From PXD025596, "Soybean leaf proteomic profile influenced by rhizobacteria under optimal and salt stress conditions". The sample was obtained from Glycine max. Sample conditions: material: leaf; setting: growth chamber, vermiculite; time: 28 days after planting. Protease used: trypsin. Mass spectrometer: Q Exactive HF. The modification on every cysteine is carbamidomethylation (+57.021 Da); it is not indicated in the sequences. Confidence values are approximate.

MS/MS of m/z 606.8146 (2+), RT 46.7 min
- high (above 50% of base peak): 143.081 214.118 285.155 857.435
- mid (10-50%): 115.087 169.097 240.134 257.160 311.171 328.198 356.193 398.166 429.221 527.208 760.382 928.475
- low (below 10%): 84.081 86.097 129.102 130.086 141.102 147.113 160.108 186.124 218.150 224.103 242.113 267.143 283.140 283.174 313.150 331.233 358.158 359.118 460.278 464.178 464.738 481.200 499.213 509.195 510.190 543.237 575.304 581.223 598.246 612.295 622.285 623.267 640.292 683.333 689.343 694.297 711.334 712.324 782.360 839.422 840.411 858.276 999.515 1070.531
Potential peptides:
  AAAAAPANDELAK: 0.99
Elemental formula: C51H85N15O19
Monoisotopic mass: 1211.6146 Da
Explained intensity: 92%
Bond coverage: 11 of 12
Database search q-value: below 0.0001
Fragment assignments:
m/z 84.08: imm K-NH3
m/z 86.10: imm L/I
m/z 115.09: a2
m/z 129.10: y1-H2O
m/z 130.09: y1-NH3
m/z 141.10: internal AP-CO
m/z 143.08: b2
m/z 147.11: y1
m/z 169.10: internal AP
m/z 186.12: a3
m/z 214.12: b3
m/z 218.15: y2
m/z 240.13: internal AAP
m/z 257.16: a4
m/z 267.14: b4-H2O
m/z 283.14: internal PAN
m/z 285.16: b4
m/z 311.17: internal AAAP
m/z 328.20: a5
m/z 331.23: y3
m/z 356.19: b5
m/z 358.16: internal DEL
m/z 359.12: internal NDE
m/z 398.17: internal PAND
m/z 429.22: y8²⁺
m/z 460.28: y4
m/z 464.74: y9²⁺
m/z 527.21: internal PANDE
m/z 575.30: y5
m/z 640.29: internal PANDEL
m/z 689.34: y6
m/z 760.38: y7
m/z 839.42: y8-H2O
m/z 840.41: y8-NH3
m/z 857.44: y8
m/z 928.48: y9
m/z 999.52: y10